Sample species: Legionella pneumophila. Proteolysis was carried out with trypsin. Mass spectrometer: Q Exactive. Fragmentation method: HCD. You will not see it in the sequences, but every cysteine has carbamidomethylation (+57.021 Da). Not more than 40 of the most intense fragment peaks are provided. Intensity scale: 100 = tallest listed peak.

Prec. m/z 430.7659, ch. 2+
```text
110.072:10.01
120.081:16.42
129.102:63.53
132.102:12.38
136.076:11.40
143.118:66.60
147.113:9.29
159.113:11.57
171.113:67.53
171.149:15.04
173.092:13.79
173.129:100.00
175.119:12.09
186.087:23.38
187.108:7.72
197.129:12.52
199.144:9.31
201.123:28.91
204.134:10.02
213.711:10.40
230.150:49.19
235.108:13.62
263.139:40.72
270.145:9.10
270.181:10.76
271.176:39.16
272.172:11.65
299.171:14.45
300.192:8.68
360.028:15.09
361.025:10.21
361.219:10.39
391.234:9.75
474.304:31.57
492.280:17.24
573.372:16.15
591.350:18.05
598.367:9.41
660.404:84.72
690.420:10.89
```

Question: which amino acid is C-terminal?
Arginine, written R.

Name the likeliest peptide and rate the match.
SLSVISVR
Probability correct: 99%

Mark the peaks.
{"y1": 175.119, "y3": 361.219, "y4": 474.304, "y5": 573.372, "y6": 660.404, "b2": 201.123, "b3-H2O": 270.145, "a2": 173.129, "int LSV": 300.192}

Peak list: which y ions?
y1, y3, y4, y5 and y6.

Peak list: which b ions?
b2.

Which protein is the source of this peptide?
DNA translocase FtsK (JBJ86_14875, A0A129WBF9), residues 376 to 383; number of other genes with the same peptide: 2.

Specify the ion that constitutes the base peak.
m/z 173.129 is labelled a2, which refers to the first 2 residues (SL), charge 1+, minus CO.